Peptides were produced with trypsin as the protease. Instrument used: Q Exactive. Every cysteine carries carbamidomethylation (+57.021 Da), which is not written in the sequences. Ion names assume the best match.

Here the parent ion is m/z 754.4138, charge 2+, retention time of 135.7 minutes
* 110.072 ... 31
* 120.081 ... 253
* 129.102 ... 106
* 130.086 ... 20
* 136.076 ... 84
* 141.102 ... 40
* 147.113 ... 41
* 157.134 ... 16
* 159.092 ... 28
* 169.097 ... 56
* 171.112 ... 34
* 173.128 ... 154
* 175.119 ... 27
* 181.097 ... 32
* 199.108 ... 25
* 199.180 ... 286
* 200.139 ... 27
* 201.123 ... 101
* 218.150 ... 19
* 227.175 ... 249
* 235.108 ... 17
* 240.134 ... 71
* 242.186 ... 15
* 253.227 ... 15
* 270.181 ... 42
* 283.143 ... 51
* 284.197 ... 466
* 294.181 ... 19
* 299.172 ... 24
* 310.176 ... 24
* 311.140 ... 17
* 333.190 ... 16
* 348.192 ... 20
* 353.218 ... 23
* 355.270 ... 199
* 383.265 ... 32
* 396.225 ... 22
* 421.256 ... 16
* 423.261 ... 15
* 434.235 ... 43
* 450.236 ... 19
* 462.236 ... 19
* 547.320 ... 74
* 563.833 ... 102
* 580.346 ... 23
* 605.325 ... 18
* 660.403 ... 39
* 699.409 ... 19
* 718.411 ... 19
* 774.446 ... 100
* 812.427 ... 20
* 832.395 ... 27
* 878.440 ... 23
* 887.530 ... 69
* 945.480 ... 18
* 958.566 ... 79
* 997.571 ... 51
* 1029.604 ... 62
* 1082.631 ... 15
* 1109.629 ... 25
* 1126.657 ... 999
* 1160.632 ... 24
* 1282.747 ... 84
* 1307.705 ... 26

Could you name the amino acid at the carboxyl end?
K = lysine.

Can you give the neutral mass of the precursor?
From (m/z − 1.00728) × 2 we get 1506.813 Da.

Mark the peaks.
- 147.113: y1 +K
- 310.176: y2 +Y
- 423.261: y3 +L
- 699.409: y5 +YI
- 997.571: y8 +GLQ
- 1160.632: y9 +Y
- 1307.705: y10 +F
- 201.123: b2 +TV
- 348.192: b3 +F
- 129.102: y1-H2O
- 130.086: y1-NH3
- 173.128: a2
- 120.081: immonium F
- 136.076: immonium Y

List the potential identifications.
TVFYGLQYILYK
Confidence in the match: 99%
Likely co-fragmented peptide: LIGVPAALNLITTGR (2+, m/z 754.96): y1 175.119, b2 227.175, b3 284.197, y3 333.190, b4 383.265, y4 434.235, y5 547.320, y6 660.403, y7 774.446, y8 887.530, y9 958.566, y10 1029.604, y11 1126.657, y13 1282.747